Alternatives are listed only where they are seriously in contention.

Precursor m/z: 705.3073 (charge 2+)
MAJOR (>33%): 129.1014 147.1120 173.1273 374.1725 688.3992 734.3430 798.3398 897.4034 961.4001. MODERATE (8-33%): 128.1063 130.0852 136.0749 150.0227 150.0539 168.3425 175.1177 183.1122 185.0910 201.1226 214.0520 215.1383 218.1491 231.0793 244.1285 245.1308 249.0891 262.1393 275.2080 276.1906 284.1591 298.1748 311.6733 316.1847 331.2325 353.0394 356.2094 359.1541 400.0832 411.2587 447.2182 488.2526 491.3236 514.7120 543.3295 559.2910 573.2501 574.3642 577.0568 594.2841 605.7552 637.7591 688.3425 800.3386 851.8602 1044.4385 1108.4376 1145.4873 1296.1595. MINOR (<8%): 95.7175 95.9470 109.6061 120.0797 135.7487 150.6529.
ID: VTTM[Oxidation]YGM[Oxidation]FANDK
Match probability: 0.99
Other possibilities: none close
Mods: oxidation on M4 and oxidation on M7 | Precursor mass error: -0.2 ppm | Share of listed intensity explained: 45% | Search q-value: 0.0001 | Order not fixed by the main ion series: V1-T2, G6-M7, A9-N10
Ions assigned:
- 120.0797: immonium F
- 129.1014: y1-H2O+
- 130.0852: y1-NH3+
- 136.0749: immonium Y
- 147.1120: y1+
- 173.1273: a2+
- 183.1122: b2-H2O+
- 201.1226: b2+
- 244.1285: y2-H2O+
- 262.1393: y2+
- 284.1591: b3-H2O+
- 359.1541: y3-NH3+
- 447.2182: y4+
- 594.2841: y5+
- 734.3430: y7-CH4SO+
- 798.3398: y7+
- 897.4034: y8-CH4SO+
- 961.4001: y8+
- 1044.4385: y9-CH4SO+
- 1108.4376: y9+
- 1145.4873: y10-CH4SO+

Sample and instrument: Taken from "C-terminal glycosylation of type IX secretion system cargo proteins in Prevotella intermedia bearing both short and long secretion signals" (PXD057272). Source species: Prevotella intermedia ATCC 25611 = DSM 20706. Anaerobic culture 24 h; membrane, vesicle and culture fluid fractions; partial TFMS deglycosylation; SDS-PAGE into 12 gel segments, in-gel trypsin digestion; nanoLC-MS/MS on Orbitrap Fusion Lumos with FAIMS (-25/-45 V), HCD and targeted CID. The sample: strain: ATCC 25611; medium: brain-heart infusion and tryptic soy broth with hemin, vitamin K and cysteine; time: 24 h growth. The proteins had been digested by trypsin. Source instrument: Orbitrap Fusion Lumos.